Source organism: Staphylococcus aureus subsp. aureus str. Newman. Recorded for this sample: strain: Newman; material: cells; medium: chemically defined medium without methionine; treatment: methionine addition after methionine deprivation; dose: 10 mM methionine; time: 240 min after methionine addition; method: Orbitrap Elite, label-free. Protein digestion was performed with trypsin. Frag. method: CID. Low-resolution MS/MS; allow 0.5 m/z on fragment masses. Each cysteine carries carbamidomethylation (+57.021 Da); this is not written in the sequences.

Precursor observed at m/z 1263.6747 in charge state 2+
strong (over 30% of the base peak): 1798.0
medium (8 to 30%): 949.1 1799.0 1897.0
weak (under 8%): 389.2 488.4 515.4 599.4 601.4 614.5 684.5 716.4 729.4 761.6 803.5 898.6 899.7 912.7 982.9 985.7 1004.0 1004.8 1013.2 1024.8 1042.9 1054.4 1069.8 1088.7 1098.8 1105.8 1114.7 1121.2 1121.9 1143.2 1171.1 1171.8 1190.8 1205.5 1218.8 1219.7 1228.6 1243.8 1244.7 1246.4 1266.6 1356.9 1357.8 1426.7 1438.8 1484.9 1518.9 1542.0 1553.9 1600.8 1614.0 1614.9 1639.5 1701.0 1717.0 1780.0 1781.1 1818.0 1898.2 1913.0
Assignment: LQFIQVPSEQLEESHFVGIGLR (99%)
Modifications: none | Elemental formula: C115H180N30O34 | Theoretical neutral mass: 2525.3278 Da | Precursor mass error: +2.8 ppm | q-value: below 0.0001 | Neutral mass: 2525.335 Da | Order taken from the database: L1-Q2, G18-R22
Ion assignments:
515.4 y5
614.5 y6
761.6 y7
898.6 y8
985.7 y9
1114.7 y10
1243.8 y11
1356.9 y12
1484.9 y13
1614.0 y14
1701.0 y15
1798.0 y16
899.7 y16²⁺
1897.0 y17
949.1 y17²⁺
1013.2 y18²⁺
1069.8 y19²⁺
1143.2 y20²⁺
729.4 b6
1542.0 b13
1913.0 b16
1780.0 y16-H2O
1244.7 y11+i
1357.8 y12+i
1614.9 y14+i
1799.0 y16+i
1898.2 y17+i